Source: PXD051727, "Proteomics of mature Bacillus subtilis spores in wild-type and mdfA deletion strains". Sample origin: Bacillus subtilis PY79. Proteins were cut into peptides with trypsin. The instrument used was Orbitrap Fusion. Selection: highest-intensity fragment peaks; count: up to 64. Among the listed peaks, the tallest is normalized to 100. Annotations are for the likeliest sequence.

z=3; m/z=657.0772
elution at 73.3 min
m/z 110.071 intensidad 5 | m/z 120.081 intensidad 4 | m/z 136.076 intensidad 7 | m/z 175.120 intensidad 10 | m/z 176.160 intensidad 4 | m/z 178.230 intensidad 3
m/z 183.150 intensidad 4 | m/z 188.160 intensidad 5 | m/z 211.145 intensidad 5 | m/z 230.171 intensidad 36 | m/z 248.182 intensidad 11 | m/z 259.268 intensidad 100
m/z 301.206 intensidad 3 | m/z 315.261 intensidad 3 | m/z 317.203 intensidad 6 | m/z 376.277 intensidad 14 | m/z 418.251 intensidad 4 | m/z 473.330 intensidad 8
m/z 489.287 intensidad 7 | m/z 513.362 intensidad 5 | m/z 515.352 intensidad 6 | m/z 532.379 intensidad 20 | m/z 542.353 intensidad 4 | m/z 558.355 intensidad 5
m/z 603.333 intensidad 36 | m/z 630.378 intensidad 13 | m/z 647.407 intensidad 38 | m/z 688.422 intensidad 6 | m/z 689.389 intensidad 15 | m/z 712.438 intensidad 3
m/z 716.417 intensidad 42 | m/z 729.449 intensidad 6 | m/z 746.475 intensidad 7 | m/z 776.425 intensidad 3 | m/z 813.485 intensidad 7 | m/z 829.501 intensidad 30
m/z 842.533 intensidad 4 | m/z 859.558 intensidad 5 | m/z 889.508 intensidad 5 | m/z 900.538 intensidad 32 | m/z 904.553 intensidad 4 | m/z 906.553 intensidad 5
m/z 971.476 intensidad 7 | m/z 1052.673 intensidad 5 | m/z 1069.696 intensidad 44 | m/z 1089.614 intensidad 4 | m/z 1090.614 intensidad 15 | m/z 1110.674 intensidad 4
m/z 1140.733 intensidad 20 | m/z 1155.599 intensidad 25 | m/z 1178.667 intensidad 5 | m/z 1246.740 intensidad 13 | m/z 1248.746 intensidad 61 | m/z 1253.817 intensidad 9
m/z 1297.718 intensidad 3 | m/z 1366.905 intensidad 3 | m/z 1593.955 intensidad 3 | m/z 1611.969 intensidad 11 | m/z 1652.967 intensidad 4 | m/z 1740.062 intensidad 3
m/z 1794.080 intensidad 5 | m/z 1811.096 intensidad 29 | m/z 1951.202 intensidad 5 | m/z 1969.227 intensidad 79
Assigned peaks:
1969.23: precursor
1069.70: y7
716.42: b5
647.41: y3
603.33: b4
230.17: cleaved tag
900.54: b7
829.50: b6
1140.73: y8
532.38: y2
376.28: y1
630.38: y3-NH3
1253.82: y9
489.29: b3
746.48: y4
688.42: a5
317.20: b1
515.35: y2-NH3
729.45: y4-NH3
1052.67: y7-NH3
211.15: internal-PI
859.56: y5
418.25: b2
183.15: internal-PI-CO
1110.67: b9
842.53: y5-NH3
1593.96: b13
1366.91: y10
Potential peptides:
1. [TMT6plex]-STANLLAPIIVN[Deamidated]RK[TMT6plex] [0.99]
Modifications: a TMT 6/10/11-plex tag on the N-terminus, deamidation on N12 and a TMT 6/10/11-plex tag on K14; Mass error: -2.0 ppm; Matched intensity: 55%; Backbone bonds with an ion: 12 of 13; Neutral mass: 1968.210 Da